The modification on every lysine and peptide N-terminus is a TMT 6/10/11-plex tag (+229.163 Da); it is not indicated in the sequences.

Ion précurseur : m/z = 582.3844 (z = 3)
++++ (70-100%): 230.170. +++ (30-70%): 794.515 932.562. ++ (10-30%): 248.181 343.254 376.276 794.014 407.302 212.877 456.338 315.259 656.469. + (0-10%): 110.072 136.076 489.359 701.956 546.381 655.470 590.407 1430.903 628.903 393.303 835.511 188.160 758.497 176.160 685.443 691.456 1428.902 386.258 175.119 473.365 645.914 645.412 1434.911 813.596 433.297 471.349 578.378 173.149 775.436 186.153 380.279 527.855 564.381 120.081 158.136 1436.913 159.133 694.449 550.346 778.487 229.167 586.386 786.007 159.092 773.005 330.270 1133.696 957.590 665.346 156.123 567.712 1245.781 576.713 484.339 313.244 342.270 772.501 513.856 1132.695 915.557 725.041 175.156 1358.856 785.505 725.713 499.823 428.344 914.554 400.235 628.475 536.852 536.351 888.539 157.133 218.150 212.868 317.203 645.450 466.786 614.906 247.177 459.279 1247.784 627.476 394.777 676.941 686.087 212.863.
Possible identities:
#1 ILKPGSTTLK, 0.99
Modifications: only the fixed ones
Error: -6.7 ppm
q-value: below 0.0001
Stretches of unproven order: none
Fragment annotation: 230.170 = tag ion, 315.259 = a1, 343.254 = b1, 376.276 = y1, 407.302 = b3^2, 428.344 = a2, 456.338 = b2, 466.786 = y7^2, 471.349 = y2-H2O, 484.339 = b5^2, 489.359 = y2, 527.855 = b6^2, 576.713 = p-NH3^3, 578.378 = b7^2, 590.407 = y3, 628.903 = b8^2, 645.412 = y8^2, 645.914 = y8^2 13C, 685.443 = b9^2, 691.456 = y4, 701.956 = y9^2, 778.487 = y5, 813.596 = b3, 835.511 = y6, 914.554 = y7-H2O, 915.557 = y7-H2O 13C, 932.562 = y7

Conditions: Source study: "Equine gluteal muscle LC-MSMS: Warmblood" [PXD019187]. Biological source: Equus caballus. Peptides were generated by digestion with trypsin. Acquired on Q Exactive HF.